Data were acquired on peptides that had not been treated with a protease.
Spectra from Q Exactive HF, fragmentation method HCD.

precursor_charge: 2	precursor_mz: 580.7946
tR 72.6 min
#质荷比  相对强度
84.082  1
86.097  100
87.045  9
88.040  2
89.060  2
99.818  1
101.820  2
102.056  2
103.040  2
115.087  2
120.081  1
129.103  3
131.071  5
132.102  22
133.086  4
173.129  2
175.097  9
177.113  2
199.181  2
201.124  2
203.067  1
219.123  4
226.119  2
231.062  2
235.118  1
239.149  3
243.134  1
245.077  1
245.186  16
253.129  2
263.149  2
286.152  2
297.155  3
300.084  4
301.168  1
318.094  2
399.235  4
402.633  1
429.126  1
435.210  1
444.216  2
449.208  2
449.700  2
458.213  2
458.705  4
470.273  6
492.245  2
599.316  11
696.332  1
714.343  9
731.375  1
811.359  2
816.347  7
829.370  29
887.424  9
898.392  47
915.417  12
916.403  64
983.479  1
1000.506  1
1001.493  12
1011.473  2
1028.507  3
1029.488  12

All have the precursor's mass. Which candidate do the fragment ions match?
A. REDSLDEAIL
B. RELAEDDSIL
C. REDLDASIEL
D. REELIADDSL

Choice B (RELAEDDSIL). Matches among the b and y ions: 6 for A, 11 for B, 3 for C and 3 for D.

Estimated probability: 0.99
Explained peaks:
* 86.097 = Imm-L/I
* 88.040 = Imm-D
* 102.056 = Imm-E
* 132.102 = y1
* 173.129 = SI-CO internal
* 201.124 = SI internal
* 203.067 = DS internal
* 231.062 = DD internal
* 243.134 = EL internal
* 245.077 = ED internal
* 245.186 = y2
* 286.152 = b2
* 300.084 = DDS-H2O internal
* 318.094 = DDS internal
* 399.235 = b3
* 449.700 = b8-H2O^2
* 458.705 = b8^2
* 470.273 = b4
* 599.316 = b5
* 696.332 = b6-H2O
* 714.343 = b6
* 811.359 = b7-H2O
* 829.370 = b7
* 898.392 = b8-H2O
* 916.403 = b8
* 1001.493 = a9
* 1011.473 = b9-H2O
* 1029.488 = b9